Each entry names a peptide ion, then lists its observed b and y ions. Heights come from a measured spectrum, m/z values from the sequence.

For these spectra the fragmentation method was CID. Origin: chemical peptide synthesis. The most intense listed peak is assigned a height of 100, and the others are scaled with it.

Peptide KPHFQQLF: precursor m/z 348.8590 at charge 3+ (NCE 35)
166.0863(90) = y1
182.1106(1) = b3^2
226.1550(6) = b2
255.6448(1) = b4^2
279.1703(8) = y2
363.2139(1) = b3
407.2289(1) = y3
440.2454(100) = b7^2
458.7374(1) = y7^2
510.2823(1) = b4
535.2875(1) = y4
638.3409(1) = b5
682.3559(1) = y5
766.3995(1) = b6

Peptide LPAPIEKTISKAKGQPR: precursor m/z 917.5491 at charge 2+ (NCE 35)
272.1717(3) = y2
282.1812(1) = b3
379.2340(2) = b4
400.2303(2) = y3
436.2591(1) = y8^2
457.2518(16) = y4
482.2973(1) = b9^2
492.3181(3) = b5
543.3250(1) = y10^2
585.3467(12) = y5
589.8608(1) = b11^2
607.3724(6) = y11^2
621.3607(7) = b6
625.3793(1) = b12^2
656.3839(23) = y6
671.8937(5) = y12^2
689.4268(1) = b13^2
728.4357(4) = y13^2
749.4556(11) = b7
776.9621(100) = y14^2
781.9669(3) = b15^2
784.4788(14) = y7
812.4807(54) = y15^2
830.4932(2) = b16^2
850.5033(3) = b8
861.0071(52) = y16^2
871.5108(38) = y8
963.5873(10) = b9
984.5949(22) = y9
1050.6194(5) = b10
1085.6426(49) = y10
1178.7144(8) = b11
1213.7375(29) = y11
1249.7515(5) = b12
1342.7802(13) = y12
1377.8464(8) = b13
1434.8679(2) = b14
1455.8641(2) = y13
1552.9170(10) = y14
1562.9265(6) = b15
1623.9541(8) = y15
1659.9792(1) = b16
1721.0068(1) = y16

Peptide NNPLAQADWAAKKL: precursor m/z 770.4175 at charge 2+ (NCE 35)
229.0931(4) = b2
260.1969(10) = y2
326.1459(13) = b3
388.2918(7) = y3
416.2398(1) = y7^2
439.2299(14) = b4
459.3289(6) = y4
510.2671(38) = b5
530.3661(9) = y5
551.3062(5) = y10^2
638.3256(25) = b6
640.8228(19) = b12^2
656.3746(92) = y12^2
704.8702(100) = b13^2
709.3628(14) = b7
713.3961(60) = y13^2
716.4454(62) = y6
824.3897(21) = b8
831.4723(12) = y7
902.5094(21) = y8
1010.4690(6) = b9
1030.5680(26) = y9
1081.5061(11) = b10
1101.6051(31) = y10
1152.5432(11) = b11
1214.6892(7) = y11
1280.6382(10) = b12
1311.7419(23) = y12
1408.7332(1) = b13
1425.7849(1) = y13

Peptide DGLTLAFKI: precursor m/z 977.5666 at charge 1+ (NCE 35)
286.1397(3) = b3
387.1874(8) = b4
407.2653(21) = y3
478.3024(29) = y4
500.2715(14) = b5
571.3086(57) = b6
591.3865(17) = y5
692.4341(20) = y6
718.3770(90) = b7
805.5182(7) = y7
846.4720(49) = b8
862.5397(100) = y8

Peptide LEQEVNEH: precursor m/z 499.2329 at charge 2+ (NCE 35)
156.0768(13) = y1
243.1339(56) = b2
285.1194(6) = y2
371.1925(18) = b3
378.1696(61) = y6^2
399.1623(43) = y3
442.6909(12) = y7^2
599.3035(17) = b5
627.2733(40) = y5
713.3464(3) = b6
755.3318(100) = y6
842.3890(9) = b7
884.3745(5) = y7

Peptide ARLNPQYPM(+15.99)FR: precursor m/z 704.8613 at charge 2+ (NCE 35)
228.1455(12) = b2
322.1874(22) = y2
341.2296(6) = b3
365.1731(3) = y5^2
422.2272(5) = b7^2
429.2024(10) = y6^2
455.2725(42) = b4
469.2228(4) = y3
470.7536(6) = b8^2
477.7287(18) = y7^2
534.7502(8) = y8^2
544.2713(10) = b9^2
552.3253(6) = b5
566.2755(42) = y4
669.3428(24) = y10^2
680.3839(39) = b6
729.3389(18) = y5
843.4471(100) = b7
857.3975(5) = y6
940.4999(2) = b8
954.4502(49) = y7
1068.4932(15) = y8
1087.5353(13) = b9
1181.5771(29) = y9
1234.6038(29) = b10

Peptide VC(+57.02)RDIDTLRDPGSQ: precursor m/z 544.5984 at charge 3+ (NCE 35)
234.1084(4) = y2
260.1064(1) = b2
266.1208(1) = b4^2
291.1299(1) = y3
322.6629(1) = b5^2
330.1590(1) = y6^2
380.1763(6) = b6^2
386.7010(1) = y7^2
388.1827(9) = y4
416.2075(1) = b3
430.7002(3) = b7^2
437.2249(4) = y8^2
487.2422(7) = b8^2
494.7383(1) = y9^2
503.2096(3) = y5
531.2344(2) = b4
565.2928(8) = b9^2
622.8062(61) = b10^2
644.3185(2) = b5
659.3107(8) = y6
671.3326(4) = b11^2
686.8444(2) = y12^2
699.8433(38) = b12^2
743.3594(100) = b13^2
759.3454(6) = b6
766.8597(1) = y13^2
772.3948(2) = y7
860.3931(1) = b7
873.4424(2) = y8
973.4772(1) = b8
988.4694(1) = y9
1101.5535(1) = y10
1216.5804(1) = y11
1244.6052(1) = b10

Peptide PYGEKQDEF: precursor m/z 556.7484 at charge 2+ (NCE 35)
166.0863(5) = y1
261.1234(25) = b2
288.1448(1) = b5^2
295.1288(2) = y2
318.1448(6) = b3
333.6583(1) = y5^2
352.1741(1) = b6^2
409.6876(18) = b7^2
410.1558(18) = y3
426.6903(1) = y7^2
447.1874(28) = b4
474.2089(54) = b8^2
508.2220(4) = y8^2
538.2144(8) = y4
575.2824(7) = b5
666.3093(14) = y5
703.3409(7) = b6
795.3519(5) = y6
818.3679(23) = b7
852.3734(100) = y7
947.4105(26) = b8
1015.4367(23) = y8

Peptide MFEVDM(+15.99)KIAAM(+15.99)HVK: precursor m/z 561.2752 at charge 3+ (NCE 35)
192.1237(1) = y3^2
246.1812(3) = y2
279.1162(13) = b2
301.1600(4) = y5^2
336.6785(1) = y6^2
383.2401(3) = y3
393.2206(4) = y7^2
408.1588(10) = b3
449.1959(3) = b7^2
457.2680(2) = y8^2
505.7379(7) = b8^2
507.2272(12) = b4
530.2755(10) = y4
530.7857(10) = y9^2
541.2565(15) = b9^2
588.2992(13) = y10^2
601.3126(10) = y5
622.2542(7) = b5
637.8334(20) = y11^2
650.2927(6) = b11^2
672.3497(16) = y6
702.3547(100) = y12^2
718.8222(11) = b12^2
768.3564(11) = b13^2
769.2896(4) = b6
775.8889(52) = y13^2
785.4338(8) = y7
897.3845(5) = b7
913.5288(1) = y8
1010.4686(1) = b8
1060.5642(1) = y9
1081.5056(1) = b9
1299.5781(1) = b11

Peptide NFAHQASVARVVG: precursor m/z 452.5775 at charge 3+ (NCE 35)
175.1077(8) = y2
215.6423(1) = y4^2
251.1608(1) = y5^2
262.1186(14) = b2
274.1761(1) = y3
299.6403(1) = b5^2
300.6950(8) = y6^2
333.1557(1) = b3
335.1588(7) = b6^2
344.2110(3) = y7^2
378.6748(10) = b7^2
430.2773(14) = y4
443.7589(100) = y9^2
463.7276(2) = b9^2
470.2146(1) = b4
501.3144(31) = y5
512.2883(4) = y10^2
541.7781(2) = b10^2
547.8069(83) = y11^2
591.3123(57) = b11^2
598.2732(6) = b5
600.3828(20) = y6
621.3411(10) = y12^2
669.3104(3) = b6
687.4148(7) = y7
756.3423(3) = b7
758.4519(2) = y8
855.4108(1) = b8
886.5105(1) = y9
1023.5694(1) = y10

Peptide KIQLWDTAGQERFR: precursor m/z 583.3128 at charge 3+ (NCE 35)
175.1190(1) = y1
239.6479(2) = y3^2
242.1681(3) = b4^2
242.1863(3) = b2
304.1692(1) = y4^2
322.1874(1) = y2
335.2078(1) = b5^2
368.1985(1) = y5^2
370.2449(1) = b3
396.7092(2) = y6^2
432.2278(1) = y7^2
443.2451(1) = b7^2
478.2885(2) = y3
478.7636(2) = b8^2
483.3289(74) = b4
507.2744(1) = b9^2
607.3311(1) = y4
633.3047(17) = y10^2
669.4083(1) = b5
689.8467(39) = y11^2
713.8755(1) = b12^2
735.3896(1) = y5
753.8760(44) = y12^2
784.4352(12) = b6
787.4097(3) = b13^2
792.4111(2) = y6
810.4181(100) = y13^2
863.4482(1) = y7
885.4828(1) = b7
956.5200(1) = b8
964.4959(2) = y8
1013.5414(1) = b9
1079.5228(1) = y9
1141.6000(1) = b10
1265.6022(1) = y10
1270.6426(1) = b11
1378.6863(1) = y11